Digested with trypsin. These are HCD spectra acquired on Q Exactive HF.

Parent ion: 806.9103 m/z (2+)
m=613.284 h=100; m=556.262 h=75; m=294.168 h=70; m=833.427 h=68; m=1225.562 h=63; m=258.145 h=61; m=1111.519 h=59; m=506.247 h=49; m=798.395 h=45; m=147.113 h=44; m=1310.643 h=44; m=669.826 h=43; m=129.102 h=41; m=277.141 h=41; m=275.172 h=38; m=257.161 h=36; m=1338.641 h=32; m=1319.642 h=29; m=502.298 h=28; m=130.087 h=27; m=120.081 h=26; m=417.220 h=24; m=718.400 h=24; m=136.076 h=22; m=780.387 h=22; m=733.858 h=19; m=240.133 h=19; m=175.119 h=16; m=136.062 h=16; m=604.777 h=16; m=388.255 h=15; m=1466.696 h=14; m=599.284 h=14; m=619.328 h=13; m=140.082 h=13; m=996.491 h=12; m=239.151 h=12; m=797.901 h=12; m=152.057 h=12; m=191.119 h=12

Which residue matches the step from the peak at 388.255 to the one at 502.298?
A difference of 114.043 is observed; it matches asparagine (N), residue mass 114.043.

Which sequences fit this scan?
- HRPDLVDYDNLQK [0.99]

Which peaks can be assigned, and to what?
129.102 (y1-18), 130.087 (y1-17), 136.076 (imm(Y)), 147.113 (y1), 257.161 (y2-18), 258.145 (y2-17), 275.172 (y2), 277.141 (b2-17), 294.168 (b2), 388.255 (y3), 417.220 (b7^2), 502.298 (y4), 506.247 (b4), 556.262 (b9^2), 604.777 (b10-17^2), 613.284 (b10^2), 619.328 (b5), 669.826 (b11^2), 718.400 (b6), 733.858 (b12^2), 780.387 (y6), 797.901 (precursor-18^2), 798.395 (precursor-17^2), 833.427 (b7), 996.491 (b8), 1111.519 (b9), 1225.562 (b10), 1310.643 (a11), 1319.642 (y11), 1338.641 (b11), 1466.696 (b12)

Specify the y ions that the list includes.
y1, y2, y3, y4, y6 and y11.

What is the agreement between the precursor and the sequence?
Taking 806.9075 as the calculated m/z, the error equals +3.4 ppm.

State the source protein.
Spectrin beta chain (unc-70, E0AHA7, Caenorhabditis elegans), residues 270 to 282.

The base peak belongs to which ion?
It is b10^2 at m/z 613.284: the first 10 residues (HRPDLVDYDN), charge 2+.